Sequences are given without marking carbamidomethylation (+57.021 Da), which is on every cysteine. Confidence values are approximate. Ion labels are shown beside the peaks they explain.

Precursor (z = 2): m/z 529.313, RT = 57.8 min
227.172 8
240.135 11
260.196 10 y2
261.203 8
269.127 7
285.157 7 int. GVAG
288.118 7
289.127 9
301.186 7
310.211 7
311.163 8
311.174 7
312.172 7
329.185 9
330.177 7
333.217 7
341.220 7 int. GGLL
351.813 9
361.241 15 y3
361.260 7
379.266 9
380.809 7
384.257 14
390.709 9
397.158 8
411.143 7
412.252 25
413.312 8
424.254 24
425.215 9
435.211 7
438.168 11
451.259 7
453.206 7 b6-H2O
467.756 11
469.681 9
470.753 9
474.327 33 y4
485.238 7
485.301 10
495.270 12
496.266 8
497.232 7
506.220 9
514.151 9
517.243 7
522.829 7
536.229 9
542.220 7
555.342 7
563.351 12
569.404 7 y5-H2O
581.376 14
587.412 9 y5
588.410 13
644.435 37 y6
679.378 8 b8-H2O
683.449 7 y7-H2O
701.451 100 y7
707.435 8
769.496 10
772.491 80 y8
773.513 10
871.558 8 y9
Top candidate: EGVAGGLLTLK
Match probability: 0.99
Molecular formula: C47H84N12O15; Calculated monoisotopic mass: 1056.6179 Da; Intensity explained: 42%; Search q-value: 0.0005; Neutral mass: 1056.611 Da; Order not fixed by the main ion series: E1-G2, L10-K11

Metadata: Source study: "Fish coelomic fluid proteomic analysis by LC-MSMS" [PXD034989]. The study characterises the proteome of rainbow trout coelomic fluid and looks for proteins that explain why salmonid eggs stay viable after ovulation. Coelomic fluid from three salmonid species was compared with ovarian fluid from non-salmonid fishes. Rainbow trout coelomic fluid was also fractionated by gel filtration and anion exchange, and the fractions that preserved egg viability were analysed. The protease here was trypsin. Acquisition was done on timsTOF Pro.